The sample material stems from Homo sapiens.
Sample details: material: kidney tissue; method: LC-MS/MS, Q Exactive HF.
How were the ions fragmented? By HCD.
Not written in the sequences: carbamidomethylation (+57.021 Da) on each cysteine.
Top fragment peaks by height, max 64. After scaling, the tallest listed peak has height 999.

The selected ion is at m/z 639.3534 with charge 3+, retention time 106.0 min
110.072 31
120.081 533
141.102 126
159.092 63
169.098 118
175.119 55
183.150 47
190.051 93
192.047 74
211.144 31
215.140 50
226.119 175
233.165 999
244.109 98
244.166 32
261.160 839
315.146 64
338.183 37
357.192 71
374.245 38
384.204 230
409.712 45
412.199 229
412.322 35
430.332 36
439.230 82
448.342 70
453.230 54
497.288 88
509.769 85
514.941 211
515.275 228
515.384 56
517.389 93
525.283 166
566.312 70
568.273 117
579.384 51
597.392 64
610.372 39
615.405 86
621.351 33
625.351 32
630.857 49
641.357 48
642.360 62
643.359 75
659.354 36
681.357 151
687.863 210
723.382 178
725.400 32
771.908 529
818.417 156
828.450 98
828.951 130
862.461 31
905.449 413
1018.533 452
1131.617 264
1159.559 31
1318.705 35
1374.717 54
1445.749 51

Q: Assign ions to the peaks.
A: imm. H 110.072, imm. F 120.081, int PA-CO 141.102, imm. W 159.092, int PA 169.098, y1 175.119, int LP-CO 183.150, int LP 211.144, int PAG 226.119, a2 233.165, int GW 244.109, b2 261.160, int AGW 315.146, y2 338.183, int GWI 357.192, b3 374.245, y6^2+ 409.712, int PAGW 412.199, y3 439.230, y7^2+ 453.230, y8^2+ 509.769, y13^3+ 514.941, y13^3+ isotope 515.275, int PAGWI 525.283, y9^2+ 566.312, y4 568.273, y10^2+ 659.354, y5 681.357, y11^2+ 687.863, y12^2+ 723.382, y13^2+ 771.908, y6 818.417, y14^2+ 828.450, y14^2+ isotope 828.951, b15-H2O^2+ 862.461, y7 905.449, y8 1018.533, y9 1131.617, y11 1374.717, y12 1445.749

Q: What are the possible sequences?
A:
1. FLLPAGWILSHLETYR (99%)